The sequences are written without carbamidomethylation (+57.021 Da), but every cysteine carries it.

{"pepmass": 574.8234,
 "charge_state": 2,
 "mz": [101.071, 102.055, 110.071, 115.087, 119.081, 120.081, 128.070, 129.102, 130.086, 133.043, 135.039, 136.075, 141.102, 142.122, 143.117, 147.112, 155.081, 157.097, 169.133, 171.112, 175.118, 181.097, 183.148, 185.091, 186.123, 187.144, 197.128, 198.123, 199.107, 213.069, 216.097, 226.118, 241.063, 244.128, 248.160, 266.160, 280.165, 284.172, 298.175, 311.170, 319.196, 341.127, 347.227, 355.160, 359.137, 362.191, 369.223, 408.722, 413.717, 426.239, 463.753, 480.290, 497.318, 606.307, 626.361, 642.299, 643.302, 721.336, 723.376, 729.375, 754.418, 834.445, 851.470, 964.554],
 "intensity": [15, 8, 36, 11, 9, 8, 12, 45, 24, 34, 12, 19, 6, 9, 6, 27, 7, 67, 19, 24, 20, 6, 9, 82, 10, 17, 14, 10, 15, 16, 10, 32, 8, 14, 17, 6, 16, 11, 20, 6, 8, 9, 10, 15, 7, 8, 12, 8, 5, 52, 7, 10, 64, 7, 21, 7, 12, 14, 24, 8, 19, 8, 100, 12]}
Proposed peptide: SPLPQEPPRK
Estimated confidence: 0.99
Modified residues: none; Molecular formula: C51H85N15O15; Calculated mass: 1147.6350 Da; Mass error: -2.4 ppm; Intensity explained: 55%; Bonds covered: 6 of 9; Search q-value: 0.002; Neutral mass: 1147.632 Da
Fragment matches:
  101.071 Q immonium
  102.055 E immonium
  129.102 y1-H2O
  130.086 y1-NH3
  147.112 y1
  157.097 a2
  185.091 b2
  198.123 int(PQ-CO)
  226.118 int(PQ)
  280.165 b3-H2O
  298.175 b3
  355.160 int(PQE)
  426.239 y7++
  480.290 y4-NH3
  497.318 y4
  626.361 y5
  754.418 y6
  834.445 y7-NH3
  851.470 y7
  964.554 y8

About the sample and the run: Sample organism: Rattus norvegicus. Conditions of this sample: method: nanoLC-MS/MS, data-dependent acquisition, label-free. The sample was digested using trypsin.